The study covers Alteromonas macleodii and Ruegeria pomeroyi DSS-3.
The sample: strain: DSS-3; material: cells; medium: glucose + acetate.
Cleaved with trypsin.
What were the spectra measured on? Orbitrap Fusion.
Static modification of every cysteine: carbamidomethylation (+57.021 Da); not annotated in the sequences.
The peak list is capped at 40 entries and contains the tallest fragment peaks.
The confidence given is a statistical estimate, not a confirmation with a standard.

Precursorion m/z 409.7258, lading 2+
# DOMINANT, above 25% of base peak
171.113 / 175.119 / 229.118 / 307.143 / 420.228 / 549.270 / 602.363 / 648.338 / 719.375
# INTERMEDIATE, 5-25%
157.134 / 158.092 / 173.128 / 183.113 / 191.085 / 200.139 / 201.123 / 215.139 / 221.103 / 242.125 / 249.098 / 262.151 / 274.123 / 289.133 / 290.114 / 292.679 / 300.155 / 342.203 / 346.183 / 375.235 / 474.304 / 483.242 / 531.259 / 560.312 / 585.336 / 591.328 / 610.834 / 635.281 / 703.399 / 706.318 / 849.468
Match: VAVEICK - 0.99
Modifications: only the fixed ones
Chemical formula: C35H63N9O11S
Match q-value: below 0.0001
Source protein: Phosphomannomutase/phosphoglucomutase (algC, Q5LUV6)
Position in protein: 364-370
Species: Ruegeria pomeroyi
Precursor neutral mass: 817.437 Da
Annotated peaks: {"171.113": "b2", "201.123": "int(VE-CO)", "229.118": "int(VE)", "274.123": "int(IC)", "289.133": "y2-H2O", "290.114": "y2-NH3", "300.155": "int(AVE)", "307.143": "y2", "342.203": "int(VEI)", "420.228": "y3", "531.259": "y4-H2O", "549.270": "y4", "648.338": "y5", "719.375": "y6"}